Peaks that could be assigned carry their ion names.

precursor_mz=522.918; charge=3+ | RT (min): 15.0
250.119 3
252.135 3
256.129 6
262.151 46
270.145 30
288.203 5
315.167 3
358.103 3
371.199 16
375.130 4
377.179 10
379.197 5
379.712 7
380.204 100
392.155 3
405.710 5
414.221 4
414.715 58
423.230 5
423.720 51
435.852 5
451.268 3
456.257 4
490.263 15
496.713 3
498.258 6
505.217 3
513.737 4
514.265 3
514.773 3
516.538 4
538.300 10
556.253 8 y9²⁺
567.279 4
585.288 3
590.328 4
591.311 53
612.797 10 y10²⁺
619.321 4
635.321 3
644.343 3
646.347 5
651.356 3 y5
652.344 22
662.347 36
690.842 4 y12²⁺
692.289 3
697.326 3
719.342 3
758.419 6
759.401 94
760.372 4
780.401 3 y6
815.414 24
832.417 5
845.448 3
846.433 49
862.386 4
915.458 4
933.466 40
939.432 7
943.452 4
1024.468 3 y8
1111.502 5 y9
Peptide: DAGVLSDEEYNAKR
Confidence: fairly confident, 90%
Lower-ranked matches: none close
Modifications: none | Explained intensity: 4% | Backbone bonds with an ion: 6 of 13 | Source protein: Antifreeze protein (MXAN_5582, Q1D0V2) | Position in protein: 329-342 | Organism: Myxococcus xanthus | Precursor neutral mass: 1565.732 Da | Residues whose order the peaks leave open: D1-A2, G3-V4, D7-E8, Y10-R14

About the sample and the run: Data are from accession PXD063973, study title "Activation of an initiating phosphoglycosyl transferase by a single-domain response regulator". Biological source: Myxococcus xanthus DK 1622. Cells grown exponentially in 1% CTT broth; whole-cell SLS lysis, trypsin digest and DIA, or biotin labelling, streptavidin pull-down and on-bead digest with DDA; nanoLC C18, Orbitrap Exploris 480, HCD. Recorded for this sample: strain: DK1622 background; material: cells. Enzyme: trypsin. The mass spectrometer used was Orbitrap Exploris 480, with HCD as the fragmentation method.